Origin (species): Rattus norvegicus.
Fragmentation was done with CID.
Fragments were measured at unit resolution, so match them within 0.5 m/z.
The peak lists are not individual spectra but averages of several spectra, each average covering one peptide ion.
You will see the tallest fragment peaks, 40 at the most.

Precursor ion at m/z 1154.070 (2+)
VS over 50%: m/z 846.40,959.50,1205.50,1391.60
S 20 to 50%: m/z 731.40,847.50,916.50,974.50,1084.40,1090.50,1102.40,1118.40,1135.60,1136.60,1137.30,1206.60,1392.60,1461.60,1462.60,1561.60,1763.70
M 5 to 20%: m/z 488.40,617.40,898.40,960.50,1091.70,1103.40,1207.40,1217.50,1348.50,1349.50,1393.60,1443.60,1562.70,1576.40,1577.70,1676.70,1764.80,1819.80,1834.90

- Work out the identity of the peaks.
  y10: 1205.50
y7: 846.40
y11: 1391.60
y8: 959.50
y11 iso1: 1392.60
y10 iso1: 1206.60
b10: 1102.40
y13: 1561.60
b13: 1461.60
y6: 731.40
y9: 1090.50
y15: 1763.70
b9: 916.50
y7 iso1: 847.50
y17^2+: 974.50
b10-H2O: 1084.40
b13 iso1: 1462.60
y13 iso1: 1562.70
y9 iso1: 1091.70
b9-H2O: 898.40
b12: 1348.50
b10 iso1: 1103.40
y15 iso1: 1764.80
y4: 488.40
y8 iso1: 960.50
b16: 1819.80
y14: 1676.70
y16: 1834.90
b11: 1217.50
b13-H2O: 1443.60
b12 iso1: 1349.50
y5: 617.40

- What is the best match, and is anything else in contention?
  FLVLASDGLWDMLDNEDVVR
Estimated confidence: very strong